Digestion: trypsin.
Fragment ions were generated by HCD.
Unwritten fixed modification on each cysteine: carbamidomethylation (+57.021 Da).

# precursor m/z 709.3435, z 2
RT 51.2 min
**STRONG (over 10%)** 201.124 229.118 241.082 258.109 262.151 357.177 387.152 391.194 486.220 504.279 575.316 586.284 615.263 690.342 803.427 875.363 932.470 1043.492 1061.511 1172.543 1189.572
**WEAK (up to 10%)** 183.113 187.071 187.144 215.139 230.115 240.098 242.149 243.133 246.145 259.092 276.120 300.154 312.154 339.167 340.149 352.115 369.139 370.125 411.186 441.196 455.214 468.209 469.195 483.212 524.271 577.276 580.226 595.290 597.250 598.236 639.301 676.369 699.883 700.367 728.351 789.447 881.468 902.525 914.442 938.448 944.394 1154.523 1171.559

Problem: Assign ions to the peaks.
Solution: 187.071: internal DA, 201.124: a2, 215.139: internal EI-28, 229.118: b2, 230.115: internal QE-28, 240.098: internal QE-18, 241.082: internal EE-18, 242.149: internal LQ, 243.133: internal EI, 258.109: internal QE, 259.092: internal EE, 262.151: y2, 300.154: internal IDA, 339.167: b3-18, 340.149: b3-17, 357.177: b3, 369.139: internal QEE-18, 387.152: internal QEE, 391.194: y3, 468.209: b4-18, 469.195: b4-17, 486.220: b4, 504.279: y4, 575.316: y5, 586.284: y10-18(2+), 595.290: y10(2+), 597.250: b5-18, 598.236: b5-17, 615.263: b5, 690.342: y6, 728.351: b6, 803.427: y7, 932.470: y8, 1061.511: y9, 1171.559: y10-18, 1172.543: y10-17, 1189.572: y10

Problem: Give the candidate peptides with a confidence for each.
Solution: N[Deamidated]LQEEIDALESR - 0.99

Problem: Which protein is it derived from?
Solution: Prefoldin subunit 4 (PFDN4, Q9NQP4), residues 93 to 104.

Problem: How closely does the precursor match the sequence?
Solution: The calculated m/z comes out at 709.3439, for an error of -0.6 ppm.

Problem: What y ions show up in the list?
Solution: y2, y3, y4, y5, y6, y7, y8, y9 and y10.